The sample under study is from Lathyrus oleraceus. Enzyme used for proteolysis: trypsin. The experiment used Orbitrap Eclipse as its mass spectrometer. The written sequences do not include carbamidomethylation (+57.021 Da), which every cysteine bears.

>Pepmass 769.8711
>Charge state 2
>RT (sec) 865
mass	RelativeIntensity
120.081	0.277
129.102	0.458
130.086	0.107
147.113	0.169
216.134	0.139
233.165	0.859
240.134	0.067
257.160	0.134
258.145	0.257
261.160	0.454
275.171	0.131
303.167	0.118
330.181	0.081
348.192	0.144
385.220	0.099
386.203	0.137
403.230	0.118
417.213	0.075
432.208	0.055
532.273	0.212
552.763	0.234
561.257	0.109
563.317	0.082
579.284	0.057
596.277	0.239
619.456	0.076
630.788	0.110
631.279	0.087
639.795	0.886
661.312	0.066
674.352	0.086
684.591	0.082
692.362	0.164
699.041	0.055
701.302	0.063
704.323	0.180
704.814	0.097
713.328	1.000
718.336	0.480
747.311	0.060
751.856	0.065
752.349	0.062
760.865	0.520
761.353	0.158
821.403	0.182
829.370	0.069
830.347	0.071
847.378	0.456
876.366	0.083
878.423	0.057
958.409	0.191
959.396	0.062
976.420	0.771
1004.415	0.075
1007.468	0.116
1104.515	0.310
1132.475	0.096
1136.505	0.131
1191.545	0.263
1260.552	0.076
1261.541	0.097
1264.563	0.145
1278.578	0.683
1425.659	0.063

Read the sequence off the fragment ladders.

The precursor's neutral mass is 1537.728 Da, given m/z 769.8711 and charge 2+.

The y ions, taken from the C-terminus, build up from water plus a proton (19.018):
y1 147.113: +128.095 = K
y2 275.171: +128.058 = Q
y3 403.230: +128.059 = Q
y4 532.273: +129.043 = E
y5 661.312: +129.039 = E
y6 718.336: +57.024 = G
y7 847.378: +129.042 = E
y8 976.420: +129.042 = E
y9 1104.515: +128.095 = K
y10 1191.545: +87.030 = S
y11 1278.578: +87.033 = S
y12 1425.659: +147.081 = F
Delta (MH+ - last y): 113.08 = L/I

b-ion series, N-terminus onward, starting at 1.007 (a proton):
b2 261.160: +260.153 = a mass that would fit F + L/I
b3 348.192: +87.032 = S
b5 563.317: +215.125 = a mass that would fit K + S
b6 692.362: +129.045 = E
b7 821.403: +129.041 = E
b8 878.423: +57.020 = G
b9 1007.468: +129.045 = E
b10 1136.505: +129.037 = E
b11 1264.563: +128.058 = Q
The gap from the last b ion to the whole peptide (MH+, less water) is 256.16, which corresponds to a mass that would fit K + Q

Peptide matched to the spectrum: IFSSKEEGEEQQK, computed mass 1537.726 Da. Telling L from I takes more than these masses.

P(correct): 99%
Matched peaks:
713.328 y12++
639.795 y11++
233.165 a2
976.420 y8
1278.578 y11
760.865 p-H2O++
718.336 y6
129.102 y1-H2O
847.378 y7
261.160 b2
1104.515 y9
120.081 imm(F)
1191.545 y10
258.145 y2-NH3
596.277 y10++
552.763 y9++
532.273 y4
958.409 y8-H2O
821.403 b7
704.323 y12-H2O++
147.113 y1
692.362 b6
761.353 p-NH3++
1264.563 b11
348.192 b3
216.134 int. SK
386.203 y3-NH3
257.160 y2-H2O
1136.505 b10
275.171 y2
303.167 int. SSK
403.230 y3
1007.468 b9
630.788 y11-H2O++
130.086 y1-NH3
385.220 y3-H2O
704.814 y12-NH3++
631.279 y11-NH3++
674.352 b6-H2O
563.317 b5
330.181 b3-H2O
417.213 b4-H2O
830.347 y7-NH3
829.370 y7-H2O
661.312 y5
1425.659 y12
959.396 y8-NH3
878.423 b8
432.208 int. SSKE